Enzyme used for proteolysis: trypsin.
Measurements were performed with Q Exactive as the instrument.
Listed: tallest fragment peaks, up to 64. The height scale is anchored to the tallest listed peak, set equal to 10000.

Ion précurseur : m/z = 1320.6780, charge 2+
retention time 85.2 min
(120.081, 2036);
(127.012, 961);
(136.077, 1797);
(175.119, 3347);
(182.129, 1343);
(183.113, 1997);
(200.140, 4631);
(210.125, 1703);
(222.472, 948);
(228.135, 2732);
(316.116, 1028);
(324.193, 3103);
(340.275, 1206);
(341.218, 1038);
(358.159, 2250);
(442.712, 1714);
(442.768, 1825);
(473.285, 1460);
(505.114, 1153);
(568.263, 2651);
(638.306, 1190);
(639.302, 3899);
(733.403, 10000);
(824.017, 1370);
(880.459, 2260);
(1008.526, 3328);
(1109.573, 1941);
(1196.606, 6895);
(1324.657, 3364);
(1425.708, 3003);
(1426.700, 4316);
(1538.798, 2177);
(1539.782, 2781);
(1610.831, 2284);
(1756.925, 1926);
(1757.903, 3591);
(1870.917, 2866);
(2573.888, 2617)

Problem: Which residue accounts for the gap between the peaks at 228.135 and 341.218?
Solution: Difference 113.083, in line with leucine or isoleucine (L/I) (residue mass 113.084).

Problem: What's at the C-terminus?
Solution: R (arginine).

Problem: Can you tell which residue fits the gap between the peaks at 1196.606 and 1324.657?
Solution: Taking the difference yields 128.051, in agreement with glutamine (Q), residue mass 128.059.

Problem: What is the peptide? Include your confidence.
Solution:
1. QVLEDALDFALTQSTGAFPYGAGIR - 0.99

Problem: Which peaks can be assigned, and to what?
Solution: 120.081 -> immonium F | 136.077 -> immonium Y | 175.119 -> y1 | 200.140 -> a2 | 210.125 -> b2-H2O | 228.135 -> b2 | 316.116 -> internal-EDA | 324.193 -> b3-NH3 | 341.218 -> b3 | 358.159 -> internal-LED | 473.285 -> y5 | 568.263 -> b5-NH3 | 639.302 -> b6-NH3 | 733.403 -> y7 | 880.459 -> y8 | 1008.526 -> y10 | 1109.573 -> y11 | 1196.606 -> y12 | 1324.657 -> y13 | 1425.708 -> y14 | 1426.700 -> y14 isotope | 1538.798 -> y15

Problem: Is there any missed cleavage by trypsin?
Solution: Missed sites: 0.

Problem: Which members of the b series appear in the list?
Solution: b2 and b3.

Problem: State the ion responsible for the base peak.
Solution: The peak at m/z 733.403 belongs to y7, i.e. the last 7 residues (PYGAGIR), charge 1+.

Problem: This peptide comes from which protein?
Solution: NAD nucleotidase (nadN, A0AAE6ISJ6, Treponema phagedenis), residues 472 to 496.